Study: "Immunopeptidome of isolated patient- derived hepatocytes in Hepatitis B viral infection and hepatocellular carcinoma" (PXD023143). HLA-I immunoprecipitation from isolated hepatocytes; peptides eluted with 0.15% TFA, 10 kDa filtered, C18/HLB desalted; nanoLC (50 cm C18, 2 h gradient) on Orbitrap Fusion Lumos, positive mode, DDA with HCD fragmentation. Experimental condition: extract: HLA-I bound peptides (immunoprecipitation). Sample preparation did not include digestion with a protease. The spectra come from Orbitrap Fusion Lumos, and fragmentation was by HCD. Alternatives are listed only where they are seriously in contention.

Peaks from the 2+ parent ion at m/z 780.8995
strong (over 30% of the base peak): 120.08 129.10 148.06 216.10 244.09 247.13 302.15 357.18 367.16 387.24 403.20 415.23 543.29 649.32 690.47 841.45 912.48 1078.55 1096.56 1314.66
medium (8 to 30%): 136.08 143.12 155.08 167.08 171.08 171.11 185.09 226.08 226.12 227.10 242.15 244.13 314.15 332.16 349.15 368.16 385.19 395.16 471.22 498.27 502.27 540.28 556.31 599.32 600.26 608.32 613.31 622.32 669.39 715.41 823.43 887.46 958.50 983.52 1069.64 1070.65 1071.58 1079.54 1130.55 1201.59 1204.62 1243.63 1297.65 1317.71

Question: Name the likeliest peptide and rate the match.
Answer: NEINEKIAPSFAVE [confident, 99%]

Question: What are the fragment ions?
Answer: 120.08 -> Imm-F; 143.12 -> internal AV-CO; 148.06 -> y1; 167.08 -> internal PS-H2O; 171.11 -> internal AV; 185.09 -> internal PS; 216.10 -> a2; 226.08 -> b2-H2O; 244.09 -> b2; 247.13 -> y2; 314.15 -> internal PSF-H2O; 332.16 -> internal PSF; 357.18 -> b3; 403.20 -> internal APSF; 471.22 -> b4; 502.27 -> internal PSFAV; 600.26 -> b5; 613.31 -> b11-H2O^2; 622.32 -> b11^2; 649.32 -> y6; 823.43 -> b7-H2O; 841.45 -> b7; 912.48 -> b8; 1078.55 -> b10-H2O; 1079.54 -> b10-NH3; 1096.56 -> b10; 1204.62 -> y11; 1243.63 -> b11; 1297.65 -> b12-NH3; 1314.66 -> b12; 1317.71 -> y12

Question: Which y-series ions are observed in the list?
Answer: y1, y2, y6, y11 and y12.

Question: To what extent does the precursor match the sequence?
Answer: The deviation from the calculated m/z of 780.8988 is +0.8 ppm.